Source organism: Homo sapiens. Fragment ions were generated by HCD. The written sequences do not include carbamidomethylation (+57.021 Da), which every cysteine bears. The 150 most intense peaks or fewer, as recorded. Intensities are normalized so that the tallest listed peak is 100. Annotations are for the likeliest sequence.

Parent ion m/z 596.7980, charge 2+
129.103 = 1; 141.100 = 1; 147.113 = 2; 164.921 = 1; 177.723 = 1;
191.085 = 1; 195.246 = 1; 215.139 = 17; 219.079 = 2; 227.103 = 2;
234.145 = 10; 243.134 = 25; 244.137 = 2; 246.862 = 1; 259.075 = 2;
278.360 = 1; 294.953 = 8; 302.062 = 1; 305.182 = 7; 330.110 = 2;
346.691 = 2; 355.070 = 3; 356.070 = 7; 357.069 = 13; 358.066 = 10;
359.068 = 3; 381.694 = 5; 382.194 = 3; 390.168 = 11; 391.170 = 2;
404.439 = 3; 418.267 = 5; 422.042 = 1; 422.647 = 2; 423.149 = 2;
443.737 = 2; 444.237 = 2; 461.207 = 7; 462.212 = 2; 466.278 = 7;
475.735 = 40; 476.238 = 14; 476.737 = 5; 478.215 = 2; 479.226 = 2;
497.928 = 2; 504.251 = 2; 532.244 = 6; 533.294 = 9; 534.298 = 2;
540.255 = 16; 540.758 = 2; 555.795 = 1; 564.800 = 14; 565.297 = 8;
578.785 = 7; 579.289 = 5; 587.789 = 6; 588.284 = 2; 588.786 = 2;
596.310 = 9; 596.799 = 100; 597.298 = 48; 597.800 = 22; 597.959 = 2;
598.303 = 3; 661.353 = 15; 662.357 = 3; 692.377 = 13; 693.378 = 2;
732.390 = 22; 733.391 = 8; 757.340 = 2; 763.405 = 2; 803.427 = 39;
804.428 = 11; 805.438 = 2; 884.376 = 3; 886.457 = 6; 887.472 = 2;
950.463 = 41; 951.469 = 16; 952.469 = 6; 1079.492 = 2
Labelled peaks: y1-H2O 129.10; y1 147.11; int. M(ox)A-CO 191.09; a2 215.14; int. M(ox)A 219.08; y2 234.15; b2 243.13; b2 isotope 244.14; y3 305.18; b3 390.17; b3 isotope 391.17; y4 418.27; y9-CH4SO 2+ 443.74; y9-CH4SO 2+ isotope 444.24; b4 461.21; b4 isotope 462.21; y9 2+ 475.74; y9 2+ isotope 476.24; y9 2+ 2nd isotope 476.74; a5 504.25; b5 532.24; y5 533.29; y5 isotope 534.30; y10 2+ 540.26; y10 2+ isotope 540.76; parent-CH4SO 2+ 564.80; parent-CH4SO 2+ isotope 565.30; parent-H2O 2+ 587.79; parent-NH3 2+ 588.28; parent-NH3 2+ isotope 588.79; parent 2+ 596.80; parent 2+ isotope 597.30; parent 2+ 2nd isotope 597.80; parent 2+ 3rd isotope 598.30; y6 661.35; y6 isotope 662.36; y7 732.39; y7 isotope 733.39; y8 803.43; y8 isotope 804.43; y8 2nd isotope 805.44; y9 950.46; y9 isotope 951.47; y9 2nd isotope 952.47
First choice: LEM(ox)AAQDLASK
Conf.: 99%
Other candidates: none close
Modified residues: oxidation on M3; Chemical formula: C49H85N13O19S; Monoisotopic mass: 1191.5805 Da; Mass error: +0.8 ppm